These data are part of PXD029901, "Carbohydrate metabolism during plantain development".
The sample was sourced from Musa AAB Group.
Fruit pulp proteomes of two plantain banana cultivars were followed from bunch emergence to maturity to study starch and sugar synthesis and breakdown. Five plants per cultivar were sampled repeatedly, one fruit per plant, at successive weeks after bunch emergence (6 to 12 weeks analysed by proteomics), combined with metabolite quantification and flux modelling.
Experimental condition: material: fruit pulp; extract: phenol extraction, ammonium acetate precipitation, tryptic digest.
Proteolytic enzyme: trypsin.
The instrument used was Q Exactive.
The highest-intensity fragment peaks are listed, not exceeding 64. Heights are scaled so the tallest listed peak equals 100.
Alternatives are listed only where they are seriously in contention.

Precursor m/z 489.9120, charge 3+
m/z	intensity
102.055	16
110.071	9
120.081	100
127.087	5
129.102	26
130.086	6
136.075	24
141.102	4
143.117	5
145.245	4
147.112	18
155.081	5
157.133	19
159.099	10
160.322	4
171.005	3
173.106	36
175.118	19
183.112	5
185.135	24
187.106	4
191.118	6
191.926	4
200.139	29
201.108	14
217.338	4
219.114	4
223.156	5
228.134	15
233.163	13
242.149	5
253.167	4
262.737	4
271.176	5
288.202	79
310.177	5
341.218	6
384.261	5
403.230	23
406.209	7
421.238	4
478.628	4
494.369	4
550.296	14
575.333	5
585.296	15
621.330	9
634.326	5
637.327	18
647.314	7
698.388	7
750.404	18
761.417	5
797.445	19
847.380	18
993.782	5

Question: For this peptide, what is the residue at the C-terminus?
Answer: The residue is arginine (R).

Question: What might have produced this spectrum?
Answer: AEIRDFDAFDLR
Assignment confidence: 0.99
Alternative assignments: none in contention

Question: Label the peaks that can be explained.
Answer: 120.081 F immonium, 288.202 y(2), 403.230 y(3), 175.118 y(1), 847.380 b(7), 102.055 E immonium, 585.296 b(5), 550.296 y(4), 621.330 y(5), 647.314 b(11)++, 634.326 y(10)++, 271.176 y(2)-NH3

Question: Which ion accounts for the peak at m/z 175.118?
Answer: Assignment for m/z 175.118: y(1), i.e. the last residue (R), charge 1+.

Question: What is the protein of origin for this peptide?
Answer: Dual specificity protein phosphatase 4 (GSMUA_346640.1, A0A804K627, Musa acuminata), residues 155 to 166 (shared; other genes: 2).